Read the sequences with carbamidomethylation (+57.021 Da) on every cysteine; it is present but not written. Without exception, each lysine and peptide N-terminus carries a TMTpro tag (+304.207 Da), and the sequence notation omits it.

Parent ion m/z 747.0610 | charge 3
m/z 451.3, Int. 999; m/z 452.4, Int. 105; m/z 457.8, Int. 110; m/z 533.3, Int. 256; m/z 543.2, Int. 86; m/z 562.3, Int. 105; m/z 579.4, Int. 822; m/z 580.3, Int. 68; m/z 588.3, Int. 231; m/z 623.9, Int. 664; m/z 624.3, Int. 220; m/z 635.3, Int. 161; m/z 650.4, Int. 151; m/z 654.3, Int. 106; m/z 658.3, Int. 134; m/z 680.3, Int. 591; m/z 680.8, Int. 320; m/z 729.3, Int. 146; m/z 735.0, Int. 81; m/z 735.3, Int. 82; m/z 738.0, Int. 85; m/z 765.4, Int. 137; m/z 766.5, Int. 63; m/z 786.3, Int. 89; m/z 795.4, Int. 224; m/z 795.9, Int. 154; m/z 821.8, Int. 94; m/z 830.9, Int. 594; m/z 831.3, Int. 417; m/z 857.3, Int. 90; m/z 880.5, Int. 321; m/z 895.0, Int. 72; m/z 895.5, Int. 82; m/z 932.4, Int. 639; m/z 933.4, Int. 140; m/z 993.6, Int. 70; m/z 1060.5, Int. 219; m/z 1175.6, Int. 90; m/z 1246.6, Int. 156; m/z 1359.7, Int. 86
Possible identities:
  TNDPTVQDALDDAQK (firm, 99%)
Molecular formula: C82[13C]14H157N21[15N]4O35
Precursor mass error: -0.6 ppm
Explained intensity: 79%
Backbone bonds with an ion: 10 of 14
Neutral mass: 2238.161 Da
Fragment ions: 451.3 y1, 579.4 y2, 650.4 y3, 765.4 y4, 880.5 y5, 993.6 y6, 533.3 y7++, 654.3 y9++, 635.3 b3, 932.4 b6, 1060.5 b7, 1175.6 b8, 588.3 b8++, 1246.6 b9, 623.9 b9++, 1359.7 b10, 680.3 b10++, 738.0 b11++, 795.4 b12++, 830.9 b13++, 895.0 b14++, 562.3 y2-NH3, 786.3 b12-H2O++, 821.8 b13-H2O++, 452.4 y1 13C, 580.3 y2 13C, 766.5 y4 13C, 933.4 b6 13C

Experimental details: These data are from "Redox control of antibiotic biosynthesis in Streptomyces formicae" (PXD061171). Sample organism: Streptomyces formicae. Sample conditions: material: whole-cell biomass; medium: SFM agar; time: 5 days growth. The digestion used trypsin. Spectra were acquired by CID fragmentation; the instrument was Orbitrap Eclipse. The fragment scans are low resolution (about ±0.5 m/z).